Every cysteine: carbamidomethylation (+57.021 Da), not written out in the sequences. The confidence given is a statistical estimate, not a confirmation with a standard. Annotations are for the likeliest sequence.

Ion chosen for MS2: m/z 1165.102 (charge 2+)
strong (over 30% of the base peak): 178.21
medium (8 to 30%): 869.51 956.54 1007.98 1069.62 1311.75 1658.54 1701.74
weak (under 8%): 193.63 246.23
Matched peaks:
ion	m/z
y7	869.51
y8 +S	956.54
y9 +L	1069.62
y10 +K[+114.0429]	1311.75
Candidate: DGETLEELMK[+114.0429]LSPEELLLR [0.60]
Neutral mass: 2328.189 Da

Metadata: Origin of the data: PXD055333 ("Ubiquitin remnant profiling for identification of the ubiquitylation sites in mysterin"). The sample under study is from Homo sapiens. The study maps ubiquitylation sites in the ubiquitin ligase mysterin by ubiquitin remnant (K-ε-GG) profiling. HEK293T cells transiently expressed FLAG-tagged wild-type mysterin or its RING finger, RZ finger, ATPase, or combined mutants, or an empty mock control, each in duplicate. Sample conditions: strain: HEK293T; material: cells; genotype: mysterin RING finger mutant (H4014N) overexpression; extract: K-ε-GG ubiquitin remnant peptide enrichment. The sample was digested using trypsin. Fragment spectra were generated by HCD and measured on Orbitrap Fusion Lumos.